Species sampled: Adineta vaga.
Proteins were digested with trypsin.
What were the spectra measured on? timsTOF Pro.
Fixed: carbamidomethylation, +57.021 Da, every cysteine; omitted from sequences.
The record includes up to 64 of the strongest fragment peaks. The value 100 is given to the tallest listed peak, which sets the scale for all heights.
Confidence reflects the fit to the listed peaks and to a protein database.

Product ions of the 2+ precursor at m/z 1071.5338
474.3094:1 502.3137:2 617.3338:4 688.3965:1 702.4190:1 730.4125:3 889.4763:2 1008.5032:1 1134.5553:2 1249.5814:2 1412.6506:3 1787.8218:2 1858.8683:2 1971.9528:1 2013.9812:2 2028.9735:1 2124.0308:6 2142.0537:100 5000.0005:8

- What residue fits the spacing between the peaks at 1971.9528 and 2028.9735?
  The peaks are 57.0207 apart, matching glycine (G) with residue mass 57.0215.

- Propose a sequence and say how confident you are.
  1. LGLAFDIYDMNSNGQIDKK	99%

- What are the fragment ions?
  b6+ 617.33, y6+ 688.40, a7+ 702.42, b7+ 730.41, y8+ 889.48, b9+ 1008.50, y10+ 1134.56, y11+ 1249.58, y12+ 1412.65, y15+ 1787.82, y16+ 1858.87, y17+ 1971.95, y18+ 2028.97, precursor+ 2142.05